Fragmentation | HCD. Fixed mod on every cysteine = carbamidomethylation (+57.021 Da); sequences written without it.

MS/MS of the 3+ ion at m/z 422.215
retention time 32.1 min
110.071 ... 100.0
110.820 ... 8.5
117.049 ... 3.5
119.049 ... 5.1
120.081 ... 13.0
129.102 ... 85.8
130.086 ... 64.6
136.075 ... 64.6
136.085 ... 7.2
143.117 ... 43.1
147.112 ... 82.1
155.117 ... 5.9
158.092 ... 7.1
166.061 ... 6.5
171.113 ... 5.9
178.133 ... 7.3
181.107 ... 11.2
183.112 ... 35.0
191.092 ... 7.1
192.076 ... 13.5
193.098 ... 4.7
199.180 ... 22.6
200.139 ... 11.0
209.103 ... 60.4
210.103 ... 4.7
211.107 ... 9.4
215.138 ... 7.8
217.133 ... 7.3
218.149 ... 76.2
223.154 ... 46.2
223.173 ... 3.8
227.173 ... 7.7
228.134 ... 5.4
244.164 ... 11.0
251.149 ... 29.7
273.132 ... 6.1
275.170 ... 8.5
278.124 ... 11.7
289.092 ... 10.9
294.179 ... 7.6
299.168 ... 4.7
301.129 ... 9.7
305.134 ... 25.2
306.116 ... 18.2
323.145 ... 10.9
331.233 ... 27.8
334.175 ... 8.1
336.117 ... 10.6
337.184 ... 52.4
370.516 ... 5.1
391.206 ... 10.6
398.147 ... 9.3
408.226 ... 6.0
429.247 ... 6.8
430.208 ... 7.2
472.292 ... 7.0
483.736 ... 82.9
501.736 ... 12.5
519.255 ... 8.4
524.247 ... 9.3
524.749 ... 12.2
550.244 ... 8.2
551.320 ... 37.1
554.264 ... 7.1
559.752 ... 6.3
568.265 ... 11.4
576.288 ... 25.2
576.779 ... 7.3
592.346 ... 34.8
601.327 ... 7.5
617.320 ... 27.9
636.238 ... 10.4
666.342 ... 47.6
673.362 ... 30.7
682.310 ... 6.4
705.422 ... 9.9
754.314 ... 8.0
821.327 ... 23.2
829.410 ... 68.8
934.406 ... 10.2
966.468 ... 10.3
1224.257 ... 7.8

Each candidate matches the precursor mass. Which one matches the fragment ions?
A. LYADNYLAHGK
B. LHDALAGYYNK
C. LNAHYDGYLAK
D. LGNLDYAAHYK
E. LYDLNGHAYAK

Option C, LNAHYDGYLAK.

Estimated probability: 99%
Matched peaks:
110.071	immonium H
129.102	y1-H2O
130.086	y1-NH3
136.075	immonium Y
147.112	y1
181.107	int(AH-CO)
200.139	a2
209.103	int(AH)
210.103	b4-NH3^2
211.107	b2-NH3
218.149	y2
228.134	b2
273.132	int(HY-CO)
299.168	b3
301.129	int(HY)
323.145	int(NAH)
331.233	y3
334.175	int(GYL)
336.117	int(YDG)
483.736	y8^2
519.255	y9^2
524.247	b9^2
524.749	b9^2 13C
551.320	y5
666.342	y6
754.314	b7-NH3
829.410	y7
934.406	b8
966.468	y8